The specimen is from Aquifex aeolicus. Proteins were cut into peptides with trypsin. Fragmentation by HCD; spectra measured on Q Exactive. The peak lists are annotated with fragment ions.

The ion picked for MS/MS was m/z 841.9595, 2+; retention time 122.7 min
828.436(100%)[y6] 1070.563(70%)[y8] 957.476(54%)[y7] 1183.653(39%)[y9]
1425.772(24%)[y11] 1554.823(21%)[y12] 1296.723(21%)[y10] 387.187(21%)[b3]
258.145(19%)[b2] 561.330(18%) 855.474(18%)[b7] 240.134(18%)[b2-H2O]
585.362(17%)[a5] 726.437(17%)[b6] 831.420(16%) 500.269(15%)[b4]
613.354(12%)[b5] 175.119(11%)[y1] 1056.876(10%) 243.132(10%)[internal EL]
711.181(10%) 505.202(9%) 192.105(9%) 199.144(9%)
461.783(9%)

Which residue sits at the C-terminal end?
R (arginine).

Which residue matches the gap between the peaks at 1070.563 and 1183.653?
Observed 113.090, residue mass 113.084, matched to leucine or isoleucine (L/I).

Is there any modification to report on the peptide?
No, there is none to report.

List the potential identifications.
KEELLLEPWELQR - almost certain, 99%

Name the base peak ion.
The peak at m/z 828.436 belongs to y6, i.e. the last 6 residues (PWELQR), charge 1+.

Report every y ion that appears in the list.
y1, y6, y7, y8, y9, y10, y11 and y12.

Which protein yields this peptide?
Transcription termination factor Rho (rho, O67031), residues 385 to 397.

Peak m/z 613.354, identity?
You are looking at b5 at m/z 613.354, which corresponds to the first 5 residues (KEELL), charge 1+.